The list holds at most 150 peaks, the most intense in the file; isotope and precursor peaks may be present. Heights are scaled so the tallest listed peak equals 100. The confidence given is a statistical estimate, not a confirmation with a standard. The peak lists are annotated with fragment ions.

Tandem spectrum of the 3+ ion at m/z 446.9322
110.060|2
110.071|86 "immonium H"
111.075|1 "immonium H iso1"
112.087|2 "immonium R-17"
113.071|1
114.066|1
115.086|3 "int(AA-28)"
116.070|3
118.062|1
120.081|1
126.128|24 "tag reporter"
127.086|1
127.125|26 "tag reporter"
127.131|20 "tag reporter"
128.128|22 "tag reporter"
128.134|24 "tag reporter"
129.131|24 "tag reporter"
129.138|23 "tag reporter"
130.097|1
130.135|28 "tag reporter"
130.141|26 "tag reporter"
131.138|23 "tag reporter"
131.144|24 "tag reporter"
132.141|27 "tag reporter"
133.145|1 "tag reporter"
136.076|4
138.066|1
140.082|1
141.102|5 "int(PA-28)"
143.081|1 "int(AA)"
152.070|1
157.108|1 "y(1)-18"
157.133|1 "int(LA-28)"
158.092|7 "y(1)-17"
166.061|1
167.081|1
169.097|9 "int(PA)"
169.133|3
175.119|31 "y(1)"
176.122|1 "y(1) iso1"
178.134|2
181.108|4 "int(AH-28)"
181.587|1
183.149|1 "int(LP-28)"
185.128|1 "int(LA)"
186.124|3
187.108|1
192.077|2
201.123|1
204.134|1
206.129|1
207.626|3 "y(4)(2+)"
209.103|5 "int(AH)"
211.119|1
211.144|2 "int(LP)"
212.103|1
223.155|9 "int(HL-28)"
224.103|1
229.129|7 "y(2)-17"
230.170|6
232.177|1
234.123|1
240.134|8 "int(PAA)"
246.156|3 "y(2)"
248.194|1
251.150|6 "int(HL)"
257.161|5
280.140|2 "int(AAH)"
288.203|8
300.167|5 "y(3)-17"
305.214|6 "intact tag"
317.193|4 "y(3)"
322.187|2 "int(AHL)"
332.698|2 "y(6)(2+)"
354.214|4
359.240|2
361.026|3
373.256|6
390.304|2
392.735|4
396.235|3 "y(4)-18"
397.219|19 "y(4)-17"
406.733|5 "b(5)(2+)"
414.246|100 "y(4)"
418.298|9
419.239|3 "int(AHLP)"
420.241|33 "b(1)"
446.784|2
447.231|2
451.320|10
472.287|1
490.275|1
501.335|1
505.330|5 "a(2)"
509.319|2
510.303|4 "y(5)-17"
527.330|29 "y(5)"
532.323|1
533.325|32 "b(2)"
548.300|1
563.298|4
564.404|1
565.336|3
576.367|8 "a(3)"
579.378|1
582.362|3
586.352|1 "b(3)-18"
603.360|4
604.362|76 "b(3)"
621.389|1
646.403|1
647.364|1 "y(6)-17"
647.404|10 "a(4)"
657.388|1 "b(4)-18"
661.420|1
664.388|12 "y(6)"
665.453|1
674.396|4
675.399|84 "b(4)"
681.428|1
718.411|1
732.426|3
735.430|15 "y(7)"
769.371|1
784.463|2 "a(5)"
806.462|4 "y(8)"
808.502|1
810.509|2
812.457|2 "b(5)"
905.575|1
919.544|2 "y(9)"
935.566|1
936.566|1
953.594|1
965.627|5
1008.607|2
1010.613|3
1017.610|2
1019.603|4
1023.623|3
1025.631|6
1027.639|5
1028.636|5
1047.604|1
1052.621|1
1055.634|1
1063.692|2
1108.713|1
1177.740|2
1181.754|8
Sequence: [TMTpro]-DLAAHLPAAR
Probability correct: 99%
Next best: none
Molecular formula: C53[13C]7H100N16[15N]2O16 | Theoretical neutral mass: 1337.7740 Da | Explained intensity: 83% | Cleavages seen: 9 of 9 | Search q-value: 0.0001 | Protein match: Xylosyltransferase 1 (Xylt1, Q811B1) | Position in protein: 69-78 | Observed mass: 1337.775 Da | Stretches of unproven order: none

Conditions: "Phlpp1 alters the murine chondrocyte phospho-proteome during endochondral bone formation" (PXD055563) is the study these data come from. The sample originates from Mus musculus. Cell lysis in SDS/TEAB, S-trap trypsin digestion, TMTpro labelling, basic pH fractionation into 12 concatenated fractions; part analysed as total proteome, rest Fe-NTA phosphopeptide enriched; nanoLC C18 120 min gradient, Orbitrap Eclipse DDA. Sample details: material: chondrocytes; extract: total protein (unenriched); fraction: 04. Proteolytic enzyme: trypsin.